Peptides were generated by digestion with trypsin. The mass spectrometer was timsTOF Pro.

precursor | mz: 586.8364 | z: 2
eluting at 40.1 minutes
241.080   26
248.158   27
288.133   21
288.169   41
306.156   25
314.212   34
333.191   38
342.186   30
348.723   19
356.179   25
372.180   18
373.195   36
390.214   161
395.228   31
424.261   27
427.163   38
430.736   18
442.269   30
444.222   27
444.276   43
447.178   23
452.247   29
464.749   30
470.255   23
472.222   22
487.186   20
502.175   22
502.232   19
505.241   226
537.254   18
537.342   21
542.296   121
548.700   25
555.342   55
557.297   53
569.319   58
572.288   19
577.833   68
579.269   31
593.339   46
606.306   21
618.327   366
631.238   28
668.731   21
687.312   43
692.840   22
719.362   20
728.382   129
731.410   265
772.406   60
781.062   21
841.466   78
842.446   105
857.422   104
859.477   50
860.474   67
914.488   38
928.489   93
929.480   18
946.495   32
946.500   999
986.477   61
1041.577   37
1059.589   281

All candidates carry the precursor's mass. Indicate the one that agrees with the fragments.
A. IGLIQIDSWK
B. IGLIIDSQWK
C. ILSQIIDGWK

C = ILSQIIDGWK.

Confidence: 0.99
Peak identities:
333.191: y2
390.214: y3
505.241: y4
618.327: y5
731.410: y6
859.477: y7
946.500: y8
1059.589: y9
314.212: b3
442.269: b4
555.342: b5
841.466: y7-H2O
842.446: y7-NH3
928.489: y8-H2O
929.480: y8-NH3
464.749: y8-H2O²⁺
1041.577: y9-H2O
424.261: b4-H2O
537.342: b5-H2O
577.833: p-H2O²⁺
472.222: internal IDGW